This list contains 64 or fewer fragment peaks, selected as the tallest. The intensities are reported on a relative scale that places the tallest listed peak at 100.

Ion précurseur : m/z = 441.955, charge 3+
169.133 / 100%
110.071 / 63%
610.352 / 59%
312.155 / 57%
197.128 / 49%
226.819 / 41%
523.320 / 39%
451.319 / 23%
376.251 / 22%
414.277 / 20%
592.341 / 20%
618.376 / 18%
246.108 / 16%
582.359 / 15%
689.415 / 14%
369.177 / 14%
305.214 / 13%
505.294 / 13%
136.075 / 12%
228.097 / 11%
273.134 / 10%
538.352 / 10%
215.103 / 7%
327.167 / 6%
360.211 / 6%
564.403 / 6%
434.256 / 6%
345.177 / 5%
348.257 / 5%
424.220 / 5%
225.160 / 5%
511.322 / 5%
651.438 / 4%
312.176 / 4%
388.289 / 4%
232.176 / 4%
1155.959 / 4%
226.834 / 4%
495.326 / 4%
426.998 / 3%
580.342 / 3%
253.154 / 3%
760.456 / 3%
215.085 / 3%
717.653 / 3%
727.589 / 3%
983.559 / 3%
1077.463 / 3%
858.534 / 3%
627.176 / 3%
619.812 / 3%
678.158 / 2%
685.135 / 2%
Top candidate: [+304.2071]-EALAALK[+304.2071], 85%
Matched intensity: 13%
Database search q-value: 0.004
Fragment assignments: intact tag at 305.214, b1 at 434.256, y1 at 451.319, b2 at 505.294, y2 at 564.403, b3 at 618.376, b4 at 689.415, b5 at 760.456

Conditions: For digestion, trypsin was used. Mass spectrometer used: Orbitrap Fusion Lumos.